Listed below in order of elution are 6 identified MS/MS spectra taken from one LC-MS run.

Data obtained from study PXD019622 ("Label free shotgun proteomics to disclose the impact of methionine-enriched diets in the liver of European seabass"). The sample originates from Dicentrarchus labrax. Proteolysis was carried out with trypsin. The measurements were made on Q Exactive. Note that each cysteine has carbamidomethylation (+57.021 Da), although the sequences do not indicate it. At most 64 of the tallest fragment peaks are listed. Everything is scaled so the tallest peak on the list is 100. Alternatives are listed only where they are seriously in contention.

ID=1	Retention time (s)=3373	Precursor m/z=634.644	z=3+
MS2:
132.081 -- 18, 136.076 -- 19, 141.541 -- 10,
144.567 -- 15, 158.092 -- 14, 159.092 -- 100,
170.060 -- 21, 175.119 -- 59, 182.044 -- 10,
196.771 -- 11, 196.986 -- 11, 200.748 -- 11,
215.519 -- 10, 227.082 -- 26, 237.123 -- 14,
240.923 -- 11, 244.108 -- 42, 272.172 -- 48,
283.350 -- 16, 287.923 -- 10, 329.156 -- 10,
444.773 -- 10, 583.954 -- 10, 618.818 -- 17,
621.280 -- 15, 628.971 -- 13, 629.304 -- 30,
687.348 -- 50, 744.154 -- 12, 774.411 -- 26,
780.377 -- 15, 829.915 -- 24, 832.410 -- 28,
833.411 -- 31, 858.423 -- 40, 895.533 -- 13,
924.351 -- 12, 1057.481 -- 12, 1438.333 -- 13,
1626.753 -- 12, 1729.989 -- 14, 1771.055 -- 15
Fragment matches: {"y1 +R": 175.119, "y6": 832.410, "y9(2+) +TFR": 618.818, "y10(2+) +H": 687.348, "y12(2+) +AD": 780.377, "y13(2+) +V": 829.915, "y14(2+) +G": 858.423, "b2 +WG": 244.108, "y1-NH3": 158.092, "y4-NH3": 621.280, "precursor-NH3(3+)": 628.971, "imm. Y": 136.076, "imm. W": 159.092, "precursor-NH3(3+) M+1": 629.304}
Peptide call: WGVADHTFRPPYYHR
Certainty: almost certain
Matched intensity: 52%; Cleavages seen: 7 of 14; Neutral mass: 1900.910 Da; Stretches of unproven order: A4-D5, T7-R9, P10-H14

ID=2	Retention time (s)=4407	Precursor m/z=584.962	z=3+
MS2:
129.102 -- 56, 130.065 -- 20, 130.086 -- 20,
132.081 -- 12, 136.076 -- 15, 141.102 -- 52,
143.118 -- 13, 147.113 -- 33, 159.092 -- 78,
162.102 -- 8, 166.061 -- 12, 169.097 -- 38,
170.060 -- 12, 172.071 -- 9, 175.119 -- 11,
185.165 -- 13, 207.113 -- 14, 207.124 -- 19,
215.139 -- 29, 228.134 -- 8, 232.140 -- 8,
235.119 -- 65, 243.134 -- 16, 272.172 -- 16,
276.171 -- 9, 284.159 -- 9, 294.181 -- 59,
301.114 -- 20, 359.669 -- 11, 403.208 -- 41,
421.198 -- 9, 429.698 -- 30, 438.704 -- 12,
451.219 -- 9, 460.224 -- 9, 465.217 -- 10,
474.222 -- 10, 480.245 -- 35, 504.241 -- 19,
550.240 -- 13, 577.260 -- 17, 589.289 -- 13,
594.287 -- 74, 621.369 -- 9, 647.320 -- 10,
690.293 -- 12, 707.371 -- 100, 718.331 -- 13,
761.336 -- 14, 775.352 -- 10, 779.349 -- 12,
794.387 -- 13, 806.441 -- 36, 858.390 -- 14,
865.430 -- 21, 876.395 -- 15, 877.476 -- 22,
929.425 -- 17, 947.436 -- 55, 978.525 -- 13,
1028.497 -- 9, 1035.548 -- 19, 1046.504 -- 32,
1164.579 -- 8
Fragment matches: {"y1 +K": 147.113, "y2 +F": 294.181, "y4 +GE": 480.245, "y5 +N": 594.287, "y6 +I": 707.371, "y7 +V": 806.441, "y8 +A": 877.476, "y9 +T": 978.525, "y10 +G": 1035.548, "y11 +E": 1164.579, "b2 +PA": 169.097, "b4 +PH": 403.208, "b5 +W": 589.289, "b6 +E": 718.331, "b6(2+)": 359.669, "b7 +G": 775.352, "b8 +T": 876.395, "b8(2+)": 438.704, "b9 +A": 947.436, "b9(2+)": 474.222, "b10 +V": 1046.504, "y1-H2O": 129.102, "y1-NH3": 130.086, "y2-H2O": 276.171, "y5-NH3": 577.260, "b8-H2O": 858.390, "b8-H2O(2+)": 429.698, "b9-H2O": 929.425, "b9-H2O(2+)": 465.217, "b10-H2O": 1028.497, "a2": 141.102, "internal-NG": 172.071, "internal-PH-CO": 207.124, "internal-IN": 228.134, "internal-PH": 235.119, "internal-NGE": 301.114, "internal-PHW": 421.198, "internal-PHWE": 550.240, "imm. W": 159.092}
Peptide call: PAPHWEGTAVINGEFK
Certainty: highly likely
Matched intensity: 77%; Cleavages seen: 12 of 15; Neutral mass: 1751.864 Da; Stretches of unproven order: P1-A2, P3-H4, G13-E14

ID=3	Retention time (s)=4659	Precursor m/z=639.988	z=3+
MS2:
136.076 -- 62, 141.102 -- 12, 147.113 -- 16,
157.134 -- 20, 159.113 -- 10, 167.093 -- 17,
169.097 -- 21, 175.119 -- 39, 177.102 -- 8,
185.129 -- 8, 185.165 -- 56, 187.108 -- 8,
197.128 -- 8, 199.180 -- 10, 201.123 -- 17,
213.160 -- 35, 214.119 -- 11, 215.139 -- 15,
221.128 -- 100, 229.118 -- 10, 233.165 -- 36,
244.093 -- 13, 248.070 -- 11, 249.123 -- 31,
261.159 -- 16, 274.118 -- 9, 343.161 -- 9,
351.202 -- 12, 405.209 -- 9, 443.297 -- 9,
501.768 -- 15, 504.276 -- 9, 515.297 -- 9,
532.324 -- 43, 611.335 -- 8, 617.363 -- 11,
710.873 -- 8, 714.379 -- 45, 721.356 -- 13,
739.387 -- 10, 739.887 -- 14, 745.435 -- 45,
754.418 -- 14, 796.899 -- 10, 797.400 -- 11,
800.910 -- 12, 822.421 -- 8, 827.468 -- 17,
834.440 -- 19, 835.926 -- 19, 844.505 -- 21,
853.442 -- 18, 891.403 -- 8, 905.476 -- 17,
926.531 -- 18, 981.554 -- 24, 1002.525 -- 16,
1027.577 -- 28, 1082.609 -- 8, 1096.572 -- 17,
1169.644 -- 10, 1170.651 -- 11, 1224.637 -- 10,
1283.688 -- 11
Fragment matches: {"y1 +R": 175.119, "y3 +TE": 405.209, "y4 +V": 504.276, "y5 +L": 617.363, "y6 +H": 754.418, "y9 +GGI": 981.554, "y10 +D": 1096.572, "y11 +Q": 1224.637, "b2 +FL": 261.159, "a2": 233.165}
Peptide call: FLSCSVQDGGIHLVTER
Certainty: almost certain
Matched intensity: 16%; Cleavages seen: 9 of 16; Neutral mass: 1916.942 Da; Stretches of unproven order: F1-L2, S3-V6, G9-I11, T15-E16
Another precursor seems to contribute: VLIDGHNSTHVNVPFLR, 3+, precursor 640.02. Ions: b2 213.160, y4 532.324, y6 745.435, y7 844.505, y9 1082.609, y10 1169.644, y11 1283.688

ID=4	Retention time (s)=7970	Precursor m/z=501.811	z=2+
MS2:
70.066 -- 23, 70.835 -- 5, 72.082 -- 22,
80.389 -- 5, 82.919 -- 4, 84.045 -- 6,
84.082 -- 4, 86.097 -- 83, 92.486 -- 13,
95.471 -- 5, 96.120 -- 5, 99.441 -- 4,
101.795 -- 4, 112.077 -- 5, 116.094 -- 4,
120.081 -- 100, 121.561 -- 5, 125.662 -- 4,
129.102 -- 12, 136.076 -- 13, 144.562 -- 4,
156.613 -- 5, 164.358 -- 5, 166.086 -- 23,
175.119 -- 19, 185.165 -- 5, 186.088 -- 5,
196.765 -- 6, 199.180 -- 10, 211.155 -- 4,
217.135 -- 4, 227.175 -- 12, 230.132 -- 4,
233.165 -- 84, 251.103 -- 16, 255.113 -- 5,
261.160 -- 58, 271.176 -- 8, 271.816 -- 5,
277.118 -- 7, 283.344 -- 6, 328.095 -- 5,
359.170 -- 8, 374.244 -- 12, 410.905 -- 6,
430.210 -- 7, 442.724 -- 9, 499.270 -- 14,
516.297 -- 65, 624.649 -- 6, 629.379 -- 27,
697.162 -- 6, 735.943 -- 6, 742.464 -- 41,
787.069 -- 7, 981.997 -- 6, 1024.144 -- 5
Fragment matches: {"y1 +R": 175.119, "y4 +PMI": 516.297, "y5 +L": 629.379, "y6 +L": 742.464, "b2 +FL": 261.160, "b3 +L": 374.244, "y2-NH3": 271.176, "y4-NH3": 499.270, "a2": 233.165, "internal-LL-CO": 199.180, "internal-LL": 227.175, "imm. P": 70.066, "imm. L/I": 86.097, "imm. F": 120.081}
Peptide call: FLLLPMIR
Certainty: highly likely
Matched intensity: 65%; Cleavages seen: 4 of 7; Neutral mass: 1001.607 Da; Stretches of unproven order: F1-L2, P5-I7

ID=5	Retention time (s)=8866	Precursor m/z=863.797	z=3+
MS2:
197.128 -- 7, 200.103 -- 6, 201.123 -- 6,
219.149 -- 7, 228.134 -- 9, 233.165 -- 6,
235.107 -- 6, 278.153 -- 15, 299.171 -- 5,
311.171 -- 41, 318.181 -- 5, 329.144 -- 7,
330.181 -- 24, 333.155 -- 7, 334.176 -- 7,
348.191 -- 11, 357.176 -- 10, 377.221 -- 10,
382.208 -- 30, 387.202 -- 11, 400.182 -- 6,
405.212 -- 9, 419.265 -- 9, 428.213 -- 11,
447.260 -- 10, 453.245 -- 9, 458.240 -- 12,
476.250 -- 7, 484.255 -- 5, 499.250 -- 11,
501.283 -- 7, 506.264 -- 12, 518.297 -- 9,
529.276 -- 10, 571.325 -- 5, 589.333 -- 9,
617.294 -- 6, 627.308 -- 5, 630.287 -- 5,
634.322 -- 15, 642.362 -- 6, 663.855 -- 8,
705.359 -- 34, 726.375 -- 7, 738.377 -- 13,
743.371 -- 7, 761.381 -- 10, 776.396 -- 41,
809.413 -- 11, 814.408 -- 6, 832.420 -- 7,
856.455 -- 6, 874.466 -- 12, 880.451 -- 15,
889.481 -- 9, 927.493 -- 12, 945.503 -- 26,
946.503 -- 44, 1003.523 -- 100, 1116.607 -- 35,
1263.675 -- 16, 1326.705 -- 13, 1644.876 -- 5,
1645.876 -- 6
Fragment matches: {"y2 +MK": 278.153, "y3 +V": 377.221, "y4 +E": 506.264, "y5 +Q": 634.322, "y6 +A": 705.359, "y7 +A": 776.396, "y8 +L": 889.481, "y9 +G": 946.503, "y10 +G": 1003.523, "y11 +I": 1116.607, "y12 +F": 1263.675, "y16": 1644.876, "b2 +LS": 201.123, "b3 +F": 348.191, "b4 +V": 447.260, "b5 +A": 518.297, "b6 +A": 589.333, "b8 +GD": 761.381, "b9 +L": 874.466, "b10 +A": 945.503, "b14": 1326.705, "y5-NH3": 617.294, "b3-H2O": 330.181, "b6-H2O": 571.325, "b8-H2O": 743.371, "b9-H2O": 856.455, "b10-H2O": 927.493, "a4": 419.265, "internal-PV": 197.128, "internal-AQ": 200.103, "internal-IGG": 228.134, "internal-SF": 235.107, "internal-VAAG": 299.171, "internal-PVN": 311.171, "internal-FVA": 318.181, "internal-AQE": 329.144, "internal-NAF": 333.155, "internal-SFV": 334.176, "internal-QEV": 357.176, "internal-APVN": 382.208, "internal-AAQE": 400.182, "internal-SFVA": 405.212, "internal-AQEV": 428.213, "internal-PVNAF": 529.276, "internal-PVNAFI": 642.362, "y16 M+1": 1645.876}
Peptide call: LSFVAAGDLAPVNAFIGGLAAQEVMK
Certainty: almost certain
Matched intensity: 82%; Cleavages seen: 19 of 25; Neutral mass: 2588.369 Da; Stretches of unproven order: L1-S2, G7-D8, P11-A14, M25-K26

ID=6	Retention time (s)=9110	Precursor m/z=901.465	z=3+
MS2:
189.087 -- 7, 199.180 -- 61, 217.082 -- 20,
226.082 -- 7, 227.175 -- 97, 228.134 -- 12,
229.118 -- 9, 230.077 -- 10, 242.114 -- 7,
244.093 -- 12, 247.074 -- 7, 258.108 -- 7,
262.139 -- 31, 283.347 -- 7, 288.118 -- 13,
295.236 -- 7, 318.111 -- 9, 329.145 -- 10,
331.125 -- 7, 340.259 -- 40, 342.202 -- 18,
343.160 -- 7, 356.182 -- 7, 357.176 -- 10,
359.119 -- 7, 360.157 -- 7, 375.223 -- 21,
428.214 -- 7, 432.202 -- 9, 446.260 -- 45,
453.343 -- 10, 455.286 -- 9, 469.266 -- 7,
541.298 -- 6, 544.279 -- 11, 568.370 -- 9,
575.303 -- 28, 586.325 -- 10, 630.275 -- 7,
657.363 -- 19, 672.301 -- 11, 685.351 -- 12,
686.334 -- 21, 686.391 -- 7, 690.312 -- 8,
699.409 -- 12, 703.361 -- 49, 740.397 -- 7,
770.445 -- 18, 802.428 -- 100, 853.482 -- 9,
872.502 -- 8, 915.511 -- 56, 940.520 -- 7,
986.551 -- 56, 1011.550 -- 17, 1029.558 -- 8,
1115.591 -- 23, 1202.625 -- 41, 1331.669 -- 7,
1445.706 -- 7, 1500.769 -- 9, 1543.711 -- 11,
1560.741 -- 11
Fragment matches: {"y2 +DK": 262.139, "y3 +L": 375.223, "y4 +A": 446.260, "y5 +E": 575.303, "y6 +Q": 703.361, "y7 +V": 802.428, "y8 +I": 915.511, "y9 +A": 986.551, "y10 +E": 1115.591, "y11 +S": 1202.625, "y12 +E": 1331.669, "y13 +N": 1445.706, "y14 +D": 1560.741, "b2 +IL": 227.175, "b3 +L": 340.259, "b4 +L": 453.343, "b5 +D": 568.370, "b6 +M": 699.409, "b7 +A": 770.445, "b10 +TSA": 1029.558, "b14": 1500.769, "y6-H2O": 685.351, "y6-NH3": 686.334, "y14-NH3": 1543.711, "b8-H2O": 853.482, "b9-H2O": 940.520, "b10-H2O": 1011.550, "a2": 199.180, "internal-TS": 189.087, "internal-ES": 217.082, "internal-NE-H2O": 226.082, "internal-VQ": 228.134, "internal-LD": 229.118, "internal-DN": 230.077, "internal-NE": 244.093, "internal-DM": 247.074, "internal-QE": 258.108, "internal-SEA": 288.118, "internal-DMA": 318.111, "internal-QEA": 329.145, "internal-NES": 331.125, "internal-LLD": 342.202, "internal-LDN": 343.160, "internal-VQE": 357.176, "internal-DNE": 359.119, "internal-LDM": 360.157, "internal-VQEA": 428.214, "internal-LLLD": 455.286}
Peptide call: ILLLDMATSALDNESEAIVQEALDK
Certainty: almost certain
Matched intensity: 88%; Cleavages seen: 20 of 24; Neutral mass: 2701.373 Da; Stretches of unproven order: T8-A10, D24-K25